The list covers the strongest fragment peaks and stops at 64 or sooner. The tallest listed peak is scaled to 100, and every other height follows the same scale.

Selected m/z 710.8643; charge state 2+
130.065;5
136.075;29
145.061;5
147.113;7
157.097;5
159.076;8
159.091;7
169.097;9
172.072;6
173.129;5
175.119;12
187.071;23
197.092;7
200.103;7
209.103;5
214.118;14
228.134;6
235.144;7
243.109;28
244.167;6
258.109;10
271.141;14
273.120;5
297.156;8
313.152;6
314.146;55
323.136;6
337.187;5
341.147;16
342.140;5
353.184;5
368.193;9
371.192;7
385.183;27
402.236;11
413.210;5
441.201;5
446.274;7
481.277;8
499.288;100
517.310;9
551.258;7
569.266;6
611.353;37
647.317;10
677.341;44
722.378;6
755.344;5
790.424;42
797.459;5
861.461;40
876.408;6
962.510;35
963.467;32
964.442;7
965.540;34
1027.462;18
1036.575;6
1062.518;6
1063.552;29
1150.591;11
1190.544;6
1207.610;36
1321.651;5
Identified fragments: y1 (175.12); b2-NH3 (197.09); b2 (214.12); b3 (271.14); b4-NH3 (341.15); y4 (446.27); y5 (517.31); y6 (677.34); y7 (790.42); y8 (861.46); y9 (962.51); y10 (1063.55); y11 (1150.59); y12 (1207.61); y13 (1321.65)
Top candidate: VNGSTTAIC[+57.0215]ATGLR
Conf.: almost certain, 99%
Alternative assignments: none
Modifications: carbamidomethylation on C9
Calculated mass: 1419.7140 Da
Precursor mass error: +0.0 ppm
Share of listed intensity explained: 34%
Backbone bonds with an ion: 11 of 13
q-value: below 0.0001
Protein match: Ubiquitin carboxyl-terminal hydrolase 3 (USP3, Q9Y6I4)
Position in protein: 149-162
Species: Homo sapiens

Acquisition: The sample comes from Homo sapiens. Enzyme used for proteolysis: trypsin. Which instrument and fragmentation? Orbitrap Fusion Lumos and HCD.